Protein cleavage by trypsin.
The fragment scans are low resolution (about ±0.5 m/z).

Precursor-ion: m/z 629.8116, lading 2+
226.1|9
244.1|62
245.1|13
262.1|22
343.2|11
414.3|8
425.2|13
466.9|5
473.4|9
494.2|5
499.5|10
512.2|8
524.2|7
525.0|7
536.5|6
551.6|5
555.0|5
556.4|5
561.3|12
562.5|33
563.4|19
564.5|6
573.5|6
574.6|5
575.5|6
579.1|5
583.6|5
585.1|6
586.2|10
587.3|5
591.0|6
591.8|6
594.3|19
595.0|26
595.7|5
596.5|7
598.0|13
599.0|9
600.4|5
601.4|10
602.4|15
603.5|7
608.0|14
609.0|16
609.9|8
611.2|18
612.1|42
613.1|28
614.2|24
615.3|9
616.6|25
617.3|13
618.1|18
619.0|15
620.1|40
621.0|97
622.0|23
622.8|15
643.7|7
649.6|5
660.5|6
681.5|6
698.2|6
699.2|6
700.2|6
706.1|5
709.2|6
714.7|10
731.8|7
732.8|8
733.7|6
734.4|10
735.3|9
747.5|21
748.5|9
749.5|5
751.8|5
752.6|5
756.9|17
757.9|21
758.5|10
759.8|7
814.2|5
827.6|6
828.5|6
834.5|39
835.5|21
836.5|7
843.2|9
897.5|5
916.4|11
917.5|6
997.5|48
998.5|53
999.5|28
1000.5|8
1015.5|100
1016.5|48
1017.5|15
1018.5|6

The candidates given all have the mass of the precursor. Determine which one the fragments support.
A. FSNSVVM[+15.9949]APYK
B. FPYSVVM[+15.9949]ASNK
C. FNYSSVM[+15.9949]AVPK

Answer: C
Matching b and y ions: 1 for A, 4 for B and 17 for C.

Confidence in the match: 99%
Identified fragments:
- 1015.5: b9
- 621.0: parent-H2O++
- 244.1: y2 or b2-H2O
- 998.5: b9-NH3
- 997.5: y9
- 1016.5: b9 iso1
- 834.5: y8
- 999.5: b9-NH3 iso1
- 262.1: b2
- 835.5: y8 iso1
- 747.5: y7
- 425.2: b3
- 561.3: y5
- 916.4: b8
- 343.2: y3
- 499.5: y9++
- 226.1: y2-H2O
- 748.5: y7 iso1
- 512.2: b4
- 414.3: y4
- 917.5: b8 iso1
- 698.2: b6
- 494.2: b4-H2O